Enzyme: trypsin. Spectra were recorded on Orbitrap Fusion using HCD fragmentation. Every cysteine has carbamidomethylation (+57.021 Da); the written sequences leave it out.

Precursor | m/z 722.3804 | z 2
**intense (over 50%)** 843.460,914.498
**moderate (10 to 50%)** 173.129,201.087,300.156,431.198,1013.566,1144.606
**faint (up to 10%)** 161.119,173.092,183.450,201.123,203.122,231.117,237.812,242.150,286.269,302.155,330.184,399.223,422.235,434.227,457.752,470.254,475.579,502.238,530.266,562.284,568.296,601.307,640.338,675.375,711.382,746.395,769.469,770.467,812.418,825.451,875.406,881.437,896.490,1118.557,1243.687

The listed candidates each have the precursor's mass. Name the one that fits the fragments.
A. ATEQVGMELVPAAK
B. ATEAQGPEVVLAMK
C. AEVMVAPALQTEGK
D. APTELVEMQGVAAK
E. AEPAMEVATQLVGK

The answer is C, AEVMVAPALQTEGK. A count of matched b and y ions gives 1 for A, 1 for B, 15 for C, 0 for D and 2 for E.

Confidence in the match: confident
Fragment ions: 173.092 a2, 201.087 b2, 203.122 int. VM-28, 231.117 int. VM, 242.150 int. LQ, 300.156 b3, 302.155 int. MVA, 330.184 int. VMV, 422.235 y8^2+, 431.198 b4, 434.227 y4, 457.752 y9^2+, 530.266 b5, 562.284 y5, 601.307 b6, 675.375 y6, 825.451 y8-18, 843.460 y8, 896.490 y9-18, 914.498 y9, 1013.566 y10, 1144.606 y11, 1243.687 y12